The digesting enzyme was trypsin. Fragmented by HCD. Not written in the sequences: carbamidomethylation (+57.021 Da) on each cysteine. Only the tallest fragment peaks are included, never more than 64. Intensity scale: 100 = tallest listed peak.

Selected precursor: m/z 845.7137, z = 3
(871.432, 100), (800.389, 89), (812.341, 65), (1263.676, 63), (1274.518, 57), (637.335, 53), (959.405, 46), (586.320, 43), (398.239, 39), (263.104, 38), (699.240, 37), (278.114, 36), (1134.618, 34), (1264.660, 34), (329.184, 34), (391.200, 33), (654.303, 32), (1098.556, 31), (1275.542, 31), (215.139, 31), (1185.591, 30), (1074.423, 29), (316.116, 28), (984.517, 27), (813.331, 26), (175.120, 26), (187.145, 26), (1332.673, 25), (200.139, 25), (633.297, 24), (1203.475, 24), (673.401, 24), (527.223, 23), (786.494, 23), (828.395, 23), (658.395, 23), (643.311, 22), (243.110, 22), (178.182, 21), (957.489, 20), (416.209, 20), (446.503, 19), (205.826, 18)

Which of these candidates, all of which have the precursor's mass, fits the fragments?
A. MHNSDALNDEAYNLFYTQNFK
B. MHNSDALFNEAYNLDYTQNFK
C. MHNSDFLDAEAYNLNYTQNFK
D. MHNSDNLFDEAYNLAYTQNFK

Best fit: D

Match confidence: 99%
Assignments:
y5 637.34
y6 800.39
y7 871.43
y8 984.52
y9 1098.56
y11 1332.67
b6 699.24
b7 812.34
b8 959.41
b9 1074.42
b10 1203.48
b11 1274.52
y3-NH3 391.20
internal-QN 243.11
internal-FD 263.10
internal-YN 278.11
internal-DEA 316.12